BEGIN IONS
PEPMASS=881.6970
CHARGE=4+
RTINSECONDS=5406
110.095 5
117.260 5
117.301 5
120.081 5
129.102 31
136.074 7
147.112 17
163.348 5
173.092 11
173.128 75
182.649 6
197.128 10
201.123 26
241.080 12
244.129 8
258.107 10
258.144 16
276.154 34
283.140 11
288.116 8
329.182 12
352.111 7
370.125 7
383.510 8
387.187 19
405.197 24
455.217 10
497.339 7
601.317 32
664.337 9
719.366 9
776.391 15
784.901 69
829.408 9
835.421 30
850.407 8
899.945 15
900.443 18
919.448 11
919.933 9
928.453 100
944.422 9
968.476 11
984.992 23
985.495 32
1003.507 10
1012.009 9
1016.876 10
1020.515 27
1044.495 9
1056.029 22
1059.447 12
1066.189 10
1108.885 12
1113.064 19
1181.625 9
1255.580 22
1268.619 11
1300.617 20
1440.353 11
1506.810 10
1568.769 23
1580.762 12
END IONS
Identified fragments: y1 at 147.112, y2 at 276.154, y3 at 405.197, y5 at 601.317, y15 at 1568.769, y15++ at 784.901, y16++ at 835.421, y17++ at 899.945, y18++ at 928.453, y19++ at 984.992, y20++ at 1020.515, y21++ at 1056.029, b2 at 201.123, b3 at 329.182, b8 at 944.422, b9 at 1059.447, b11 at 1300.617, y1-H2O at 129.102, y2-H2O at 258.144, y3-H2O at 387.187, y15-NH3++ at 776.391, y18-NH3++ at 919.933, y20-NH3++ at 1012.009, b17-NH3++ at 919.448, a2 at 173.128, internal PV at 197.128, internal DK at 244.129, internal QE at 258.107, internal GET at 288.116, y17++ isotope at 900.443, y19++ isotope at 985.495
Candidates:
- TVQEEEDLDKLLAALGETPAAERPASSTPVEEK, 0.99
PTMs: none; Molecular formula: C150H247N39O58; Monoisotopic mass: 3522.7577 Da; Matched intensity: 72%; Bonds covered: 16 of 32; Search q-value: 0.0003

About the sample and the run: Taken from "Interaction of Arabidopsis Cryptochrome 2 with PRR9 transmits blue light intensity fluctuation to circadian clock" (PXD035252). Species sampled: Arabidopsis thaliana. Conditions of this sample: genotype: PRR9:PRR9-GFP transgenic; material: seedlings; treatment: blue light 40 µmol m-2 s-1; time: 5 h blue light from ZT0 (ZT5); medium: MS medium with 3% sucrose; extract: GFP-Trap immunoprecipitation of PRR9-GFP, on-bead trypsin digest. Proteins were cut into peptides with trypsin. Instrument: Orbitrap Fusion Lumos; fragmentation: HCD.